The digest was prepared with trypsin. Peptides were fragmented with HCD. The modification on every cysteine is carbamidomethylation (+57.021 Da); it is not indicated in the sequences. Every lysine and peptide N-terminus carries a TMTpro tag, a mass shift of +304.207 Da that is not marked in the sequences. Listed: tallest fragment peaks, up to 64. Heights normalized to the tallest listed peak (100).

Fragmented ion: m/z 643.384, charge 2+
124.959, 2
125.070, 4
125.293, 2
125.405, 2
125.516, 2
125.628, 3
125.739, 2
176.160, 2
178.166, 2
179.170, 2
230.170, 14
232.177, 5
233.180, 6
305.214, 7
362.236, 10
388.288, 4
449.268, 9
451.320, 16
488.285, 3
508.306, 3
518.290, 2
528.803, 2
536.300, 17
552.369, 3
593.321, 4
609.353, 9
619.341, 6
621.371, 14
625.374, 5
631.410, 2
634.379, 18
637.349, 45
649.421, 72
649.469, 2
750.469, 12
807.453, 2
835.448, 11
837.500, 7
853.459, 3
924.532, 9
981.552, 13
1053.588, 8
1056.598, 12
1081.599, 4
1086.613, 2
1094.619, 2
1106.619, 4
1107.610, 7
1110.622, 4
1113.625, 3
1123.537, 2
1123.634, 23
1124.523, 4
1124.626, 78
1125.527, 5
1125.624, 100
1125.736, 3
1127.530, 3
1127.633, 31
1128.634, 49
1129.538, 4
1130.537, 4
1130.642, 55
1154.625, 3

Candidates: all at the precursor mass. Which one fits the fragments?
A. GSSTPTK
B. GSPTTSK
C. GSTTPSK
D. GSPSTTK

Best fit: A
Matched b and y fragment ions: 11 for A, 6 for B, 6 for C and 7 for D.

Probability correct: 99%
What each peak is:
305.214,intact tag
362.236,b1
449.268,b2
451.320,y1
508.306,a3
518.290,b3-H2O
536.300,b3
552.369,y2
609.353,a4
619.341,b4-H2O
631.410,y3-H2O
634.379,precursor-H2O^2
637.349,b4
649.421,y3
750.469,y4
807.453,a6
835.448,b6
837.500,y5
924.532,y6